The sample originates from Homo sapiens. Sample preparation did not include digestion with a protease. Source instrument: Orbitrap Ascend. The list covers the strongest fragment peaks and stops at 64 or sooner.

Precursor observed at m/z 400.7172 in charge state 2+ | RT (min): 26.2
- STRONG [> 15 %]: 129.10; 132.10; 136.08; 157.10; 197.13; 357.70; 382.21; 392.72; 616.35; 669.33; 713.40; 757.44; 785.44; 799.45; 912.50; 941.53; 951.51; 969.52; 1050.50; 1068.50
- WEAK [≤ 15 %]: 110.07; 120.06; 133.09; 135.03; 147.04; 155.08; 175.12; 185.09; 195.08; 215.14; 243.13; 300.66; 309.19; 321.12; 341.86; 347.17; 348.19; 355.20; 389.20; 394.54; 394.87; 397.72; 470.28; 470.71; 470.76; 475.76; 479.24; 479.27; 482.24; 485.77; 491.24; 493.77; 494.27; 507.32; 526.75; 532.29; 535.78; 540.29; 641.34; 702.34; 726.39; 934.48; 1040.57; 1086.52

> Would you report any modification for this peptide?
The answer is no.

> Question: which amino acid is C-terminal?
L/I = leucine or isoleucine.

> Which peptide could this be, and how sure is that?
SPRAAGEL, probability 0.95

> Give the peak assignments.
y1: 132.10
y4: 389.20
y6: 616.35
y7: 713.40
b2: 185.09
b6: 540.29
b7: 669.33
y2-18: 243.13
y7-18^2: 348.19
a2: 157.10
a7: 641.34